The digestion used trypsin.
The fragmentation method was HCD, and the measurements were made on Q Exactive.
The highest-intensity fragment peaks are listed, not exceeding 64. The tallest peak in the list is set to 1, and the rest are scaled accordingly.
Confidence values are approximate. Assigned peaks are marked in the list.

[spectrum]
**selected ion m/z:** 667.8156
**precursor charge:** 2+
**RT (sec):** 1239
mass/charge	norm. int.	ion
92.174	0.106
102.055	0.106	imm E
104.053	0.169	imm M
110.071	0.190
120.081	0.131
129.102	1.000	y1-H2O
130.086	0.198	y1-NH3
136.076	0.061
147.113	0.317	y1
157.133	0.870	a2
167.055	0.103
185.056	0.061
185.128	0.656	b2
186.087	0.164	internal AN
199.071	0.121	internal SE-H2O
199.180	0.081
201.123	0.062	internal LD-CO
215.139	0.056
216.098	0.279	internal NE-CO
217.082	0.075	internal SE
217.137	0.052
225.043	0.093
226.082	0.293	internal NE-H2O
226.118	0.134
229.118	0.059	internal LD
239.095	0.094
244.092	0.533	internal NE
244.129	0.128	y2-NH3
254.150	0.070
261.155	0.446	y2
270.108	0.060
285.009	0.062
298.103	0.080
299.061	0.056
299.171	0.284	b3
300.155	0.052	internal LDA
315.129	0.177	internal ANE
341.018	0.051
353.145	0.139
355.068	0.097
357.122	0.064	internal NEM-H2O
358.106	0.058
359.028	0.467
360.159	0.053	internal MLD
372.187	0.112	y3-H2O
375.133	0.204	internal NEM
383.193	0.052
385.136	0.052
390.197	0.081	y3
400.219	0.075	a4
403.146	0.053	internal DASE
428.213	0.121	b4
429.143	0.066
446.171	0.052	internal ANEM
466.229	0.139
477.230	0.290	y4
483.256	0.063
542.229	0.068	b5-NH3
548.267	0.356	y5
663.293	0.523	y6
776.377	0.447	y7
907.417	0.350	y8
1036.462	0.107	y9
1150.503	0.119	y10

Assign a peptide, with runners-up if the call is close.
LANEMLDASENK (0.99)